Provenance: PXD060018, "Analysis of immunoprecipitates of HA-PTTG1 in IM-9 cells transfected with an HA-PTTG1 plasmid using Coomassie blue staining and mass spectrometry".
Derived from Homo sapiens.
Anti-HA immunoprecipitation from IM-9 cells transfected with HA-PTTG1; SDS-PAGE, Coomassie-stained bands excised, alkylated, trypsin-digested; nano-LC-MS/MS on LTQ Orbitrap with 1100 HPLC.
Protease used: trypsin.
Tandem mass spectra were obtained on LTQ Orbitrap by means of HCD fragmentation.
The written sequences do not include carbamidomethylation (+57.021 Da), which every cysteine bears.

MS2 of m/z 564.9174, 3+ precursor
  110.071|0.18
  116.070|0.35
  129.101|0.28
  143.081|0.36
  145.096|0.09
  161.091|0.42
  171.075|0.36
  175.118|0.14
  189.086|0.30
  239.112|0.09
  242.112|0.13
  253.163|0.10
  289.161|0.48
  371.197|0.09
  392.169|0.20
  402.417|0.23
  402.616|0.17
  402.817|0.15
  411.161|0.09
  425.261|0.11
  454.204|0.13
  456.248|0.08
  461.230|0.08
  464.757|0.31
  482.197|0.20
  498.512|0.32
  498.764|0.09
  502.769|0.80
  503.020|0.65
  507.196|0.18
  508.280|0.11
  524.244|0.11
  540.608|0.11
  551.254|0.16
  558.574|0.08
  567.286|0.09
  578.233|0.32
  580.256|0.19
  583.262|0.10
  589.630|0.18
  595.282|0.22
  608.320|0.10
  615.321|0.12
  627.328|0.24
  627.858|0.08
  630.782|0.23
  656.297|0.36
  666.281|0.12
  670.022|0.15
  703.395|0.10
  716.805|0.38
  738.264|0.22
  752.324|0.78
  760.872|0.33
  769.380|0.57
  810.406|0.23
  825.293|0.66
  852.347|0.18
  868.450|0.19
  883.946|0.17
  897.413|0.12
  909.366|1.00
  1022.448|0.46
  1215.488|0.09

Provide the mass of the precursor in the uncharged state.
1691.730 Da, from (m/z − 1.00728) × 3.

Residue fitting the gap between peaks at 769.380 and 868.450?
The residue matching the gap of 99.070 is valine (V), residue mass 99.068.

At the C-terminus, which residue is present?
Arginine, written R.

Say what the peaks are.
175.118 y1 +R | 392.169 y3 +CG | 507.196 y4 +D | 578.233 y5 +A | 738.264 y6 +C | 825.293 y7 +S | 656.297 b6 | 769.380 b7 +L | 868.450 b8 +V

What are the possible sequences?
SGRPEELVSCADCGR (99%)

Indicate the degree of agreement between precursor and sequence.
Theory gives m/z 564.9191; the error is then -3.1 ppm.

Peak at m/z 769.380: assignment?
mz=769.380; ion=b7; description=the first 7 residues (SGRPEEL), charge 1+